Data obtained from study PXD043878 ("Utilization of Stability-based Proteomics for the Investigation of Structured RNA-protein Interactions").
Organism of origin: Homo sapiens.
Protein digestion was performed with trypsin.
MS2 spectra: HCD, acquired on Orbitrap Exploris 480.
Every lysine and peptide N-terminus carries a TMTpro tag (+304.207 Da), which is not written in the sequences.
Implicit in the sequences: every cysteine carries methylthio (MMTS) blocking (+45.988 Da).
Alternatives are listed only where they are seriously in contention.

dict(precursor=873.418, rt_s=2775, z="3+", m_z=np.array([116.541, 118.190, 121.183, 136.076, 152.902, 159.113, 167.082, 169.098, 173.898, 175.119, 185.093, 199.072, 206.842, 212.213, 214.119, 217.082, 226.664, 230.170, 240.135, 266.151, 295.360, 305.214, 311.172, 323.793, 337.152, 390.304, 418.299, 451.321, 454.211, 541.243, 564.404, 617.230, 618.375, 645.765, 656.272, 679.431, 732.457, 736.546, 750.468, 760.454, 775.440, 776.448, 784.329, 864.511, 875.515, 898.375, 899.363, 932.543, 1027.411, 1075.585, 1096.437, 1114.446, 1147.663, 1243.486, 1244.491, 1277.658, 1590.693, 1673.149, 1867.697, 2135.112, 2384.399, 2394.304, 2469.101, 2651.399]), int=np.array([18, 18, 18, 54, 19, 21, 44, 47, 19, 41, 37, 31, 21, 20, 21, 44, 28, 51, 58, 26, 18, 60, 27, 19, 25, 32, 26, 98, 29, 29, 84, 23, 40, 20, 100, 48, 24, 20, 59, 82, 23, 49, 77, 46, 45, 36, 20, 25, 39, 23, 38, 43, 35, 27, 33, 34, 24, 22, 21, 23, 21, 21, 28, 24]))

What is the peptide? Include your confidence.
CSDQNESEVEPSVNADLK
P(correct): 0.99

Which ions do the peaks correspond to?
y1 +K 451.321, y2 +L 564.404, y3 +D 679.431, y4 +A 750.468, y5 +N 864.511, y8 +PSV 1147.663, b1 +C 454.211, b2 +S 541.243, b3 +D 656.272, b4 +Q 784.329, b5 +N 898.375, b6 +E 1027.411, b7 +S 1114.446, b8 +E 1243.486, y4-18 732.457, b7-18 1096.437, whole tag 305.214, b8+i 1244.491

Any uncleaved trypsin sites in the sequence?
Zero.

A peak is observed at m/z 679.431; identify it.
The m/z 679.431 peak is y3, meaning the last 3 residues (DLK), charge 1+.

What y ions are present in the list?
y1, y2, y3, y4, y5 and y8.

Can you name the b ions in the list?
b1, b2, b3, b4, b5, b6, b7 and b8.